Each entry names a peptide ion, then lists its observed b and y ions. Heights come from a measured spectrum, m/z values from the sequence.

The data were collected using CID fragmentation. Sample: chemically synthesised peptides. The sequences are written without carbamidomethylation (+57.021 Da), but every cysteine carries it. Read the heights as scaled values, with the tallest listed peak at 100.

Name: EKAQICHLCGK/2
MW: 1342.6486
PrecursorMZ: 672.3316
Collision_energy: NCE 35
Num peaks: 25
204.134 9 y2
258.145 10 b2
329.182 11 b3
364.165 37 y3
434.211 1 b7^2+
457.241 6 b4
477.249 33 y4
490.753 4 b8^2+
508.244 6 y8^2+
543.763 60 y9^2+
570.325 15 b5
570.768 15 b9^2+
599.279 42 b10^2+
607.810 92 y10^2+
614.308 58 y5
730.355 7 b6
774.339 100 y6
867.414 14 b7
887.423 61 y7
980.498 30 b8
1015.481 28 y8
1086.518 73 y9
1140.529 15 b9
1197.550 12 b10
1214.613 2 y10

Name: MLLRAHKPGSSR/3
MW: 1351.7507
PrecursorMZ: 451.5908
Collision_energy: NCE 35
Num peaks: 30
175.095 2 y3^2+
175.119 2 y1
203.606 1 y4^2+
245.132 3 b2
252.132 26 y5^2+
257.662 1 b4^2+
262.151 1 y2
293.181 1 b5^2+
316.180 9 y6^2+
349.183 2 y3
358.216 1 b3
361.710 5 b6^2+
384.709 32 y7^2+
406.204 11 y4
420.228 1 y8^2+
425.758 99 b7^2+
474.284 3 b8^2+
498.278 2 y9^2+
502.795 1 b9^2+
503.257 100 y5
514.317 2 b4
546.311 7 b10^2+
554.820 17 y10^2+
589.827 3 b11^2+
611.362 10 y11^2+
631.352 2 y6
722.413 29 b6
768.411 1 y7
839.448 1 y8
850.508 13 b7

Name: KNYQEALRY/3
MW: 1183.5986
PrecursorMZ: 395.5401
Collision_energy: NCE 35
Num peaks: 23
122.076 1 b2^2+
136.074 14 imm. Y
182.081 22 y1
203.608 1 b3^2+
226.137 4 y3^2+
243.145 2 b2
261.655 10 y4^2+
267.637 11 b4^2+
326.177 3 y5^2+
332.158 26 b5^2+
338.182 15 y2
367.677 59 b6^2+
406.208 3 b3
424.219 7 b7^2+
451.266 100 y3
471.738 5 y7^2+
502.270 29 b8^2+
522.303 36 y4
534.267 9 b4
651.346 13 y5
663.310 19 b5
734.347 3 b6
779.405 1 y6

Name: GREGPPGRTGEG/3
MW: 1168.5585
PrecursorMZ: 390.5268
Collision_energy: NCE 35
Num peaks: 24
200.601 1 b4^2+
205.082 1 y2
214.130 3 b2
249.127 100 b5^2+
260.130 1 y5^2+
262.103 1 y3
288.640 5 y6^2+
297.653 26 b6^2+
326.164 2 b7^2+
337.167 14 y7^2+
343.172 6 b3
363.151 6 y4
385.693 9 y8^2+
400.194 22 b4
404.215 4 b8^2+
414.204 1 y9^2+
454.738 4 b9^2+
478.725 3 y10^2+
483.249 19 b10^2+
497.247 8 b5
519.252 1 y5
547.771 65 b11^2+
576.274 20 y6
673.326 58 y7

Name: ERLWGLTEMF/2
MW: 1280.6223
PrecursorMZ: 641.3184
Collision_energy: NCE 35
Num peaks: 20
286.151 1 b2
297.127 5 y2
378.214 4 b6^2+
399.235 4 b3
426.169 3 y3
428.737 1 b7^2+
493.259 12 b8^2+
527.217 12 y4
558.779 100 b9^2+
576.797 8 y9^2+
585.314 17 b4
642.336 1 b5
697.323 3 y6
755.420 8 b6
856.468 5 b7
883.402 1 y7
985.510 9 b8
996.486 1 y8
1116.551 15 b9
1152.587 1 y9

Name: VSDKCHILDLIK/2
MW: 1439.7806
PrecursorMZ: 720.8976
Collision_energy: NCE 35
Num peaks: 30
260.197 15 y2
302.135 4 b3
364.163 1 b6^2+
373.281 58 y3
420.705 2 b7^2+
426.271 4 y7^2+
430.230 12 b4
477.247 8 b8^2+
488.308 36 y4
506.286 12 y8^2+
534.761 48 b9^2+
570.334 95 y9^2+
590.260 36 b5
591.303 78 b10^2+
601.392 51 y5
627.847 65 y10^2+
647.845 86 b11^2+
671.363 71 y11^2+
714.476 23 y6
727.319 7 b6
840.403 43 b7
851.535 76 y7
953.487 38 b8
1011.566 98 y8
1068.514 100 b9
1139.661 6 y9
1181.598 38 b10
1254.688 5 y10
1294.682 55 b11
1341.719 2 y11

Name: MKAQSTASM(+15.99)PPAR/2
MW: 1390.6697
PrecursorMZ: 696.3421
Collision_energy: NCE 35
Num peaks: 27
246.156 1 y2
260.143 25 b2
331.180 14 b3
343.209 4 y3
440.262 100 y4
459.238 9 b4
525.241 3 b10^2+
531.256 3 y10^2+
546.270 6 b5
573.768 1 b11^2+
587.297 10 y5
609.286 1 b12^2+
630.822 13 y12^2+
647.318 27 b6
674.329 50 y6
718.355 17 b7
745.366 50 y7
805.387 3 b8
846.414 36 y8
933.446 70 y9
952.423 40 b9
1049.475 2 b10
1061.504 33 y10
1132.542 78 y11
1146.528 2 b11
1217.565 3 b12
1260.636 1 y12

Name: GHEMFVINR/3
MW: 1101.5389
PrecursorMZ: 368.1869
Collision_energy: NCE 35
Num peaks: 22
145.085 1 y2^2+
175.119 1 y1
195.088 1 b2
201.627 20 y3^2+
228.089 1 b4^2+
251.161 19 y4^2+
289.162 22 y2
301.623 11 b5^2+
324.130 2 b3
324.695 2 y5^2+
351.157 100 b6^2+
390.215 1 y6^2+
402.246 95 y3
407.699 20 b7^2+
455.171 4 b4
464.721 1 b8^2+
501.314 15 y4
523.266 1 y8^2+
602.239 22 b5
648.383 1 y5
701.308 14 b6
814.392 1 b7